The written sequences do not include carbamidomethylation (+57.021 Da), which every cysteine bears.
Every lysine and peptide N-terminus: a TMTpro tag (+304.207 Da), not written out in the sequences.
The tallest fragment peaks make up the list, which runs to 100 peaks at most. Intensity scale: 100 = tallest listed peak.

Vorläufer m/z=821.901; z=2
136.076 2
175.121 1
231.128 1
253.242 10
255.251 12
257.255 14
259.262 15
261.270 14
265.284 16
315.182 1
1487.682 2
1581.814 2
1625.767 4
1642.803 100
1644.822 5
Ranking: {"NYCQEQLMPR": "60%", "something else": "40%"}
Fragment matches: 136.076 (immonium Y), 175.121 (y1), 1642.803 (p)

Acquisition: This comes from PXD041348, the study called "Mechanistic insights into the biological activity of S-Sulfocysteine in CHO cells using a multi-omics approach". The sample under study is from Cricetulus griseus. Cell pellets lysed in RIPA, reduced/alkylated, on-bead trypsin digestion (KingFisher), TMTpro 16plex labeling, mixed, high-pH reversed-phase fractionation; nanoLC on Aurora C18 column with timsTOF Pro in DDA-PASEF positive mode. The sample: run type: fraction series; strain: CHO-K1 GS; material: cells; extract: tryptic peptides, high pH reversed-phase fraction; fraction: fraction 2. Proteins were cut into peptides with trypsin. Recorded on timsTOF Pro.